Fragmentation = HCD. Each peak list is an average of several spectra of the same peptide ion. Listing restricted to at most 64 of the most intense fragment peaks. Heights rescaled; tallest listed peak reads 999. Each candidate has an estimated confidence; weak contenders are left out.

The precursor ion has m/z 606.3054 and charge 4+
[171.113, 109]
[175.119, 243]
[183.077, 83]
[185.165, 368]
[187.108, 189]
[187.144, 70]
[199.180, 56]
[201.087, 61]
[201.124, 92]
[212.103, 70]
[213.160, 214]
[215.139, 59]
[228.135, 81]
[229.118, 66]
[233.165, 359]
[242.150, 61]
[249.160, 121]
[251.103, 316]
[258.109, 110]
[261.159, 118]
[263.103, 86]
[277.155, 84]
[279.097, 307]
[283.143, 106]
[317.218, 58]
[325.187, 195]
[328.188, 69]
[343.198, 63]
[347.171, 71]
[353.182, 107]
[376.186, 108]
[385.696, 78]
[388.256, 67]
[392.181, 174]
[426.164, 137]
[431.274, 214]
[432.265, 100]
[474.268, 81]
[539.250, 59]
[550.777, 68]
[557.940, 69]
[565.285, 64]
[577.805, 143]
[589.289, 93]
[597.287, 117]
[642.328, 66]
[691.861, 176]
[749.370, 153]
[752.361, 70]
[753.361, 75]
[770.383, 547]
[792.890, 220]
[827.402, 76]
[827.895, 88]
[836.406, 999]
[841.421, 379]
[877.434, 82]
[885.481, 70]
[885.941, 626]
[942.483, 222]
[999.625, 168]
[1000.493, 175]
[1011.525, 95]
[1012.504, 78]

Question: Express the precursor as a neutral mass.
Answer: 2421.192 Da, i.e. (m/z − 1.00728) × 4.

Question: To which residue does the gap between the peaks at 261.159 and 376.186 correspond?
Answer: It works out to 115.027, which fits aspartate (D) (residue mass 115.027).

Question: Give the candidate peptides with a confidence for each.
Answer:
1) IFDYLVSSDVEHRDVTDKQR (99%)

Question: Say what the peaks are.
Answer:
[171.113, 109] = unknown
[175.119, 243] = y1
[183.077, 83] = unknown
[185.165, 368] = int(LV-28)
[187.108, 189] = int(VS)
[187.144, 70] = unknown
[199.180, 56] = unknown
[201.087, 61] = unknown
[201.124, 92] = int(VT)
[212.103, 70] = unknown
[213.160, 214] = int(LV)
[215.139, 59] = unknown
[228.135, 81] = unknown
[229.118, 66] = int(VE)
[233.165, 359] = a2
[242.150, 61] = unknown
[249.160, 121] = int(YL-28)
[251.103, 316] = int(DY-28)
[258.109, 110] = unknown
[261.159, 118] = b2
[263.103, 86] = int(FD)
[277.155, 84] = int(YL)
[279.097, 307] = int(DY)
[283.143, 106] = unknown
[317.218, 58] = unknown
[325.187, 195] = unknown
[328.188, 69] = unknown
[343.198, 63] = unknown
[347.171, 71] = unknown
[353.182, 107] = unknown
[376.186, 108] = b3
[385.696, 78] = unknown
[388.256, 67] = unknown
[392.181, 174] = int(DYL)
[426.164, 137] = int(FDY)
[431.274, 214] = y3
[432.265, 100] = unknown
[474.268, 81] = unknown
[539.250, 59] = b4
[550.777, 68] = unknown
[557.940, 69] = y14^3
[565.285, 64] = unknown
[577.805, 143] = y9^2
[589.289, 93] = unknown
[597.287, 117] = unknown
[642.328, 66] = y10^2
[691.861, 176] = y11^2
[749.370, 153] = y12^2
[752.361, 70] = unknown
[753.361, 75] = unknown
[770.383, 547] = y19^3
[792.890, 220] = y13^2
[827.402, 76] = y14-18^2
[827.895, 88] = y14-17^2
[836.406, 999] = y14^2
[841.421, 379] = unknown
[877.434, 82] = y15-17^2
[885.481, 70] = unknown
[885.941, 626] = y15^2
[942.483, 222] = y16^2
[999.625, 168] = unknown
[1000.493, 175] = unknown
[1011.525, 95] = unknown
[1012.504, 78] = unknown

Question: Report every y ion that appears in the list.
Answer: y1, y3, y9, y10, y11, y12, y13, y14, y15, y16 and y19.

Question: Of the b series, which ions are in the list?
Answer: b2, b3 and b4.